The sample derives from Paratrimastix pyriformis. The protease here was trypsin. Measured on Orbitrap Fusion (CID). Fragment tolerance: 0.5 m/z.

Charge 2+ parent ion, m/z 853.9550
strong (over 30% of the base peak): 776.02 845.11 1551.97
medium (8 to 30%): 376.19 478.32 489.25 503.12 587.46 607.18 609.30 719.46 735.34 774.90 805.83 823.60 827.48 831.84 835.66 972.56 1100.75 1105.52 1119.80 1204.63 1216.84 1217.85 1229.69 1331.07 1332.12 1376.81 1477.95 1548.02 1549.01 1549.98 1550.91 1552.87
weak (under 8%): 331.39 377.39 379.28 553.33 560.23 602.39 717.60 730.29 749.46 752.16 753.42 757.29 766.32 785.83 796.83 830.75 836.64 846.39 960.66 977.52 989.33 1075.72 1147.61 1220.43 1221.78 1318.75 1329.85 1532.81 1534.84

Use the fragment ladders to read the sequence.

With a charge of 2+, the precursor at m/z 853.9550 amounts to 1705.895 Da as a neutral molecule.

y ions: C-terminus first, starting mass water plus a proton (19.018):
y? 503.12: +484.10 = a stretch of undetermined residues
y? 602.39: +99.27 = V
y? 730.29: +127.90 = Q
y? 972.56: +242.27 = tentatively E + L/I, or N + Q, order unknown
y? 1100.75: +128.19 = Q
y? 1229.69: +128.94 = E
y? 1376.81: +147.12 = F
Last y ion to MH+: 330.09 = T with the terminal +229.16

We read the b series from the N-terminus, starting from a proton (1.007):
b1 331.39: +330.38 = T with the terminal +229.16
b2 478.32: +146.93 = F
b3 607.18: +128.86 = E
b4 735.34: +128.16 = Q
b6 977.52: +242.18 = tentatively E + L/I, or N + Q, order unknown
b7 1105.52: +128.00 = Q
b8 1204.63: +99.11 = V
b9 1318.75: +114.12 = N
b11 1532.81: +214.06 = tentatively D + V, or L/I + T, order unknown
Going from the last b ion to the whole peptide (MH+ minus water): 156.08 = R

These steps get as far as (+229.16)-TFEQ[gap 242.18]QVN[gap 214.06]R, leaving the gaps open.

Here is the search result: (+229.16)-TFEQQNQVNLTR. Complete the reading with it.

- QN: calculated 242.102, observed 242.18
- LT: calculated 214.132, observed 214.06
Peptide mass: 1705.895 Da (calculated).

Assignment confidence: very high, 99%
Matched peaks:
331.39 → b1
478.32 → b2
503.12 → y4
602.39 → y5
607.18 → b3
730.29 → y6
735.34 → b4
827.48 → y7-NH3
845.11 → p-H2O^2+
846.39 → b5-NH3
972.56 → y8
977.52 → b6
1100.75 → y9
1105.52 → b7
1204.63 → b8
1229.69 → y10
1318.75 → b9
1376.81 → y11
1532.81 → b11